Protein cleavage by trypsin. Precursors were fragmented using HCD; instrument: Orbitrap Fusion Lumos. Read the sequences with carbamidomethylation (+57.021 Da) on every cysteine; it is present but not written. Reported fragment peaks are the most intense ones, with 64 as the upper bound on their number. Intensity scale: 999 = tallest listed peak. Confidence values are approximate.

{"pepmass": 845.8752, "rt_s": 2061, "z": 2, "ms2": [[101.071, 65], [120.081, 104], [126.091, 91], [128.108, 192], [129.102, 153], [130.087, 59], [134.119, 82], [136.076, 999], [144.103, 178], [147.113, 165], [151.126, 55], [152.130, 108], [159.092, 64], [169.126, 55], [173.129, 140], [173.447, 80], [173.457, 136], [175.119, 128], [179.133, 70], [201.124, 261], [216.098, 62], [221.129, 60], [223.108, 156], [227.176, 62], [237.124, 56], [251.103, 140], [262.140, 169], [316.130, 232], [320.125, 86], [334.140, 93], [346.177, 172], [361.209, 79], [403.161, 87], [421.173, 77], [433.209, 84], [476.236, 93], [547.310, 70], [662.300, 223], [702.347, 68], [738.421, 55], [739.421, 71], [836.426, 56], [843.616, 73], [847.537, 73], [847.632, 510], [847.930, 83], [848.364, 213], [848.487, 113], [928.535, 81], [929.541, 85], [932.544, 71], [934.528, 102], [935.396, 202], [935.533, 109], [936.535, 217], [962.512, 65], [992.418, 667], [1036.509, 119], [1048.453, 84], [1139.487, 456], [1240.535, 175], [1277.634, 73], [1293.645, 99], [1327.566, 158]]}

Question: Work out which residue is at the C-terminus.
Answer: The residue is lysine (K).

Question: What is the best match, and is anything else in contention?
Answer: LSYSTFGSGEGEDVDK
Probability correct: 99%

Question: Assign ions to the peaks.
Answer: 147.113 -> y1, 262.140 -> y2, 361.209 -> y3, 476.236 -> y4, 662.300 -> y6, 848.364 -> y8, 935.396 -> y9, 992.418 -> y10, 1139.487 -> y11, 1240.535 -> y12, 1327.566 -> y13, 201.124 -> b2, 129.102 -> y1-H2O, 130.087 -> y1-NH3, 346.177 -> b3-H2O, 433.209 -> b4-H2O, 173.129 -> a2, 223.108 -> internal-SY-CO, 251.103 -> internal-SY, 120.081 -> Imm-F, 136.076 -> Imm-Y

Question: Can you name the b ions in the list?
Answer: b2.

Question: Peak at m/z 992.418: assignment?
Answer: Assignment for m/z 992.418: y10, i.e. the last 10 residues (GSGEGEDVDK), charge 1+.

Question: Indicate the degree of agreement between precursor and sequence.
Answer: The deviation from the calculated m/z of 845.8758 is -0.7 ppm.

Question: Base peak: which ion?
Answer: At m/z 136.076: Imm-Y, corresponding to the immonium ion of tyrosine.